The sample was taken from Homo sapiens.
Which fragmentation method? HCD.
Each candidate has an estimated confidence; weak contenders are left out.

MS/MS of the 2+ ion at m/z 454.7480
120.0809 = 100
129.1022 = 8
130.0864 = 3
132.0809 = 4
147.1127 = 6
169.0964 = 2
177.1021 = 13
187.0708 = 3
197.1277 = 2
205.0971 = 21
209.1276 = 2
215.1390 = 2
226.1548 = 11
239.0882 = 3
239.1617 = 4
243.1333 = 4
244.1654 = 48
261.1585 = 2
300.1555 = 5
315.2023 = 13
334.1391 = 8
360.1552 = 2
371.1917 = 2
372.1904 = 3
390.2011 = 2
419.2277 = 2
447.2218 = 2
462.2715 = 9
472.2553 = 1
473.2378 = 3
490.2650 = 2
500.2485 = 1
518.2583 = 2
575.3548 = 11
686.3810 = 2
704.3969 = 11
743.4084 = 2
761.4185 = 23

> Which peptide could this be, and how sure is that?
FGELFAPK [0.99]

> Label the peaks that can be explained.
F immonium 120.08; y1-H2O 129.10; y1-NH3 130.09; y1 147.11; int(AP) 169.10; a2 177.10; int(GE) 187.07; b2 205.10; int(EL-CO) 215.14; y2-H2O 226.15; int(EL) 243.13; y2 244.17; int(LF) 261.16; int(GEL) 300.16; y3 315.20; b3 334.14; int(ELF-H2O) 372.19; int(ELF) 390.20; a4 419.23; b4 447.22; y4 462.27; y5 575.35; y6-H2O 686.38; y6 704.40; y7-H2O 743.41; y7 761.42

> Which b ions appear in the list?
b2, b3 and b4.